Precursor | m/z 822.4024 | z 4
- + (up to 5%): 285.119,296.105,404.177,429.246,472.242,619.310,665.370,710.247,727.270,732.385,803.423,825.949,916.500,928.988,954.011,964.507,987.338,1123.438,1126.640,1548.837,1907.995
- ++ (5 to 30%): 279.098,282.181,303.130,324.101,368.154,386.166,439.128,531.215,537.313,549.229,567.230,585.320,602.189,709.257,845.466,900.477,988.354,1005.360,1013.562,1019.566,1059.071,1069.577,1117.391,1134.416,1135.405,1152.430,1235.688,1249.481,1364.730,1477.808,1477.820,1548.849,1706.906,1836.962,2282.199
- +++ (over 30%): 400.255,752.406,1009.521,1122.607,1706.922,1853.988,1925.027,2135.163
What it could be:
#1 SNTTYC[+57.0215]YDFPLAFGTALELLWASQHPGVK: almost certain, 99%
Monoisotopic mass: 3285.5805 Da; Cleavages seen: 19 of 28; Measured neutral mass: 3285.580 Da
Ion assignments: 400.255 is y4+; 537.313 is y5+; 665.370 is y6+; 752.406 is y7+; 1009.521 is y9+; 1122.607 is y10+; 1235.688 is y11+; 1364.730 is y12+; 1477.820 is y13+; 1548.849 is y14+; 1706.922 is y16+; 1853.988 is y17+; 1925.027 is y18+; 1019.566 is y19++; 2135.163 is y20+; 303.130 is b3+; 404.177 is b4+; 727.270 is b6+; 1005.360 is b8+; 1152.430 is b9+; 1249.481 is b10+; 1836.962 is y17-NH3+; 1907.995 is y18-NH3+; 954.011 is y18-H2O++; 1059.071 is y20-H2O++; 285.119 is b3-H2O+; 386.166 is b4-H2O+; 549.229 is b5-H2O+; 709.257 is b6-H2O+; 710.247 is b6-NH3+; 1134.416 is b9-H2O+; 1135.405 is b9-NH3+; 279.098 is int(YD); 282.181 is int(PLA); 296.105 is int(YC[+57.0215]-CO); 324.101 is int(YC[+57.0215]); 429.246 is int(FPLA); 439.128 is int(C[+57.0215]YD); 602.189 is int(YC[+57.0215]YD)

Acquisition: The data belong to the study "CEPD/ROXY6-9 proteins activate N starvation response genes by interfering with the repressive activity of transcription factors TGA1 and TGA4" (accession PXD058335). The biological source of the sample is Arabidopsis thaliana. The sample: strain: Col-0; material: root; treatment: biotin 150 µM, 1 h; extract: streptavidin pull-down of biotinylated proteins. Protein cleavage by trypsin. The instrument was Q Exactive HF. Fragment m/z values are singly charged equivalents where a charge could be assigned, and as recorded otherwise.